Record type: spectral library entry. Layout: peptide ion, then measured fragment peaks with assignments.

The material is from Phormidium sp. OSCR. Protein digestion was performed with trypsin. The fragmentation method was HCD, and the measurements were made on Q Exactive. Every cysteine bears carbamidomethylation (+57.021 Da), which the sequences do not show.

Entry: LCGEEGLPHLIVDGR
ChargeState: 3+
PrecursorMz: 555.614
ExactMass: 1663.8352
mzs: [115.086,120.081,129.102,131.118,133.043,136.076,143.117,157.133,158.091,159.076,159.091,169.134,171.112,173.127,175.118,182.080,183.112,183.149,185.128,187.071,193.097,197.128,199.070,199.180,201.106,201.123,215.137,218.059,226.117,227.175,229.098,232.140,233.164,235.120,240.134,245.112,246.126,249.123,251.101,257.094,261.158,274.121,288.202,313.149,326.171,329.148,344.126,347.101,347.166,384.174,405.234,407.228,446.233,453.760,456.291,458.221,531.286,553.255,559.321,672.403,799.406,809.463,833.396,906.515]
intensities: [112,1000,168,390,108,341,112,163,113,94,86,162,42,43,341,88,137,73,40,226,137,112,83,205,47,140,73,90,195,301,43,768,109,331,127,42,108,40,147,100,99,164,320,113,43,381,107,94,90,42,50,75,109,169,124,44,115,124,211,291,69,92,49,519]
label: [null,null,null,null,"immonium C(cam)",null,null,null,"y1-NH3",null,null,null,null,null,"y1",null,null,null,null,null,null,null,null,null,null,null,null,null,null,null,null,"y2",null,null,null,null,"a2",null,null,null,null,"b2",null,null,null,null,null,"internal CGE","y3",null,"y7++",null,"y4","y8++",null,null,null,null,"y5","y6",null,"y7",null,"y8"]
Probability correct: 0.90

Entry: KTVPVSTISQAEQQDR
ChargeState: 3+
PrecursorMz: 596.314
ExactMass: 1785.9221
mzs: [129.065,129.103,130.086,136.075,143.585,145.097,157.134,169.133,173.092,175.119,178.053,181.061,185.128,185.165,187.144,197.128,201.123,213.159,215.139,216.098,240.097,284.160,285.191,290.146,329.219,351.130,357.068,367.200,418.203,426.267,434.217,480.280,525.337,546.263,552.273,580.324,594.357,612.373,657.295,675.305,695.406,713.412,746.340,771.366,826.506,835.361,835.562,867.427,874.398,943.418,944.405,961.427,980.515]
intensities: [76,451,73,111,63,72,212,304,57,693,63,60,127,149,103,92,84,129,73,152,82,109,103,319,292,68,113,87,149,108,77,99,87,729,74,102,97,83,135,778,339,496,1000,123,113,274,72,156,193,68,86,822,245]
label: [null,null,null,null,null,null,null,"internal VP-CO",null,"y1",null,null,null,null,"internal TI-CO","internal VP","internal TV",null,"internal TI","internal SQ",null,"internal PVS",null,"y2","b3",null,null,null,"y3","b4",null,null,"b5","y4",null,null,"b6-H2O","b6","y5-H2O","y5","b7-H2O","b7","y6",null,"b8",null,null,null,"y7","y8-H2O","y8-NH3","y8",null]
Probability correct: 0.99

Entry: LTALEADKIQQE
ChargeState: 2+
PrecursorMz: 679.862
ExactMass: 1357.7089
mzs: [96.904,101.071,102.055,120.081,129.102,130.050,133.061,136.076,142.122,147.113,148.060,157.133,171.112,173.092,175.119,185.129,185.164,187.144,197.128,201.123,212.104,215.138,229.117,230.113,231.097,234.145,241.081,243.133,244.129,249.108,258.107,259.091,268.165,274.187,276.118,286.176,288.116,300.155,314.172,371.267,377.196,386.167,387.151,397.210,418.180,419.185,452.251,546.755,547.286,601.291,615.266,645.357,659.333,662.313,688.326,760.379,801.406,814.393,831.417,869.468,960.459,1073.530,1083.589,1144.573]
intensities: [214,236,75,322,418,136,71,368,85,196,442,279,77,138,448,194,256,344,571,405,81,357,417,212,198,132,77,172,69,151,423,307,1000,230,202,211,86,175,147,80,326,156,164,144,79,141,143,208,239,161,74,69,143,70,242,129,290,85,322,71,345,137,77,136]
label: [null,"immonium Q","immonium E",null,null,"y1-H2O",null,null,null,null,"y1","internal AL-CO",null,"internal TA",null,"internal AL",null,"a2","b2-H2O",null,null,"b2",null,null,null,null,null,"internal LE","internal DK",null,"y2-H2O","y2-NH3","b3-H2O",null,"y2","b3",null,null,"internal ALE",null,null,"y3-H2O","y3-NH3",null,null,null,null,null,null,null,null,"y5",null,null,null,"y6",null,"y7-NH3","y7",null,"y8","y9","b10","y10"]
Probability correct: 0.99